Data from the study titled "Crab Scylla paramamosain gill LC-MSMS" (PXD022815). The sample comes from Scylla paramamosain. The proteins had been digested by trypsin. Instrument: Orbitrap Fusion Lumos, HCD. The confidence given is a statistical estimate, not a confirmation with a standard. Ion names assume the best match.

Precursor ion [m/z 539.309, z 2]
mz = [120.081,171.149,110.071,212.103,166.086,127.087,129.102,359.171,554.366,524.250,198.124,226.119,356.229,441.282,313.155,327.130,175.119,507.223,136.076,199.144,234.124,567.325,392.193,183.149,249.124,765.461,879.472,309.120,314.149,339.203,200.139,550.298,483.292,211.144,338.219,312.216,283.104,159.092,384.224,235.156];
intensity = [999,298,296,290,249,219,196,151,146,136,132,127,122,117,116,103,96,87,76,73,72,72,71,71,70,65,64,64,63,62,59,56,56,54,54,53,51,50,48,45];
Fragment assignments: imm(F) 120.081 | y1 166.086 | a2 171.149 | int(LP-28) 183.149 | b2 199.144 | int(LP) 211.144 | int(PN) 212.103 | y2 313.155 | int(KNL) 356.229 | int(PNF) 359.171 | b4 441.282 | y4-17 507.223 | y4 524.250 | b5 554.366 | b7 765.461 | y7 879.472
Sequence: VVKNLPNFF, firm
Chemical formula: C53H80N12O12; Matched intensity: 58%; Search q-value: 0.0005; Precursor neutral mass: 1076.603 Da; Termini: one end was not made by the enzyme; Order taken from the database: K3-N4, P6-N7